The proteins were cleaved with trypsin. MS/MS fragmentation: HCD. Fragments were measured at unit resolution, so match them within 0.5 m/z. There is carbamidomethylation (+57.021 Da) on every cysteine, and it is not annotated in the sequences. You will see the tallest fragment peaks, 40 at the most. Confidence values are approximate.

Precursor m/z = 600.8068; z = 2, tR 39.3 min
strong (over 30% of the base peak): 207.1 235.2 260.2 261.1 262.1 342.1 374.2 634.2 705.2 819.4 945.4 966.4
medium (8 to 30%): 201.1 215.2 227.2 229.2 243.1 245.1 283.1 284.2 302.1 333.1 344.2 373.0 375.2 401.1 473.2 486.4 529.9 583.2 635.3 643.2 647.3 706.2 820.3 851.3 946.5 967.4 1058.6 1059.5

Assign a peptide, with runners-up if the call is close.
- AYFNAPYIGGK (very strong, 99%)

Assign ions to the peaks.
207.1: a2
634.2: y6
261.1: y3
966.4: y9
374.2: y4
235.2: b2
705.2: y7
819.4: y8
706.2: y7 M+1
635.3: y6 M+1
820.3: y8 M+1
967.4: y9 M+1
243.1: y3-H2O
375.2: y4 M+1
647.3: b6-NH3

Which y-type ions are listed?
y3, y4, y6, y7, y8 and y9.

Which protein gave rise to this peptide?
Penicillin-binding protein 4 (pbpD, P40750), residues 560 to 570.

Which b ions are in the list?
b2.

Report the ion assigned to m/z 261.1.
The ion y3 accounts for m/z 261.1: the last 3 residues (GGK), charge 1+.